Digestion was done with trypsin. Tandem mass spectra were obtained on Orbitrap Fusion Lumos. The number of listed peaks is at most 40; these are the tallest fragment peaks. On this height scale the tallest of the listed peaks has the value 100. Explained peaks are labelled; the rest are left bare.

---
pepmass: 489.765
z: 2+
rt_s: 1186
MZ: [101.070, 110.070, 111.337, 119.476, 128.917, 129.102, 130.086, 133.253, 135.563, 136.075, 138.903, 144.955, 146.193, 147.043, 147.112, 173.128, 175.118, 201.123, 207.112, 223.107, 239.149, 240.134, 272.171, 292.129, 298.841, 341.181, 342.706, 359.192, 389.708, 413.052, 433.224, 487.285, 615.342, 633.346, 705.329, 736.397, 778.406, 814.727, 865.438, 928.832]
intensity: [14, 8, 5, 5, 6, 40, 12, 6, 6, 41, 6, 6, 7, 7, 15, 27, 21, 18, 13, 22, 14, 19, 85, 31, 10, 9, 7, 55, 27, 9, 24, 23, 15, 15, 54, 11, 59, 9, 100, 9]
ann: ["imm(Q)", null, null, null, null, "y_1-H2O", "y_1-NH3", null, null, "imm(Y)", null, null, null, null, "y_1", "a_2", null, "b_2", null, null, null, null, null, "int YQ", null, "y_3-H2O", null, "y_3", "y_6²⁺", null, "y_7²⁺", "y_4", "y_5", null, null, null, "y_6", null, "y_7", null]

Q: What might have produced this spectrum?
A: ISYQKPDK 99%

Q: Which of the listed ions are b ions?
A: b2.

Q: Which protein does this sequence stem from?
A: Carboxypeptidase-like regulatory domain-containing protein (Fjoh_0129, A5FNP6), residues 184 to 191.

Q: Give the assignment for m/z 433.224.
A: m/z 433.224 corresponds to y_7²⁺, i.e. the last 7 residues (SYQKPDK), charge 2+.

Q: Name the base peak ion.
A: The signal at m/z 865.438 corresponds to y_7, namely the last 7 residues (SYQKPDK), charge 1+.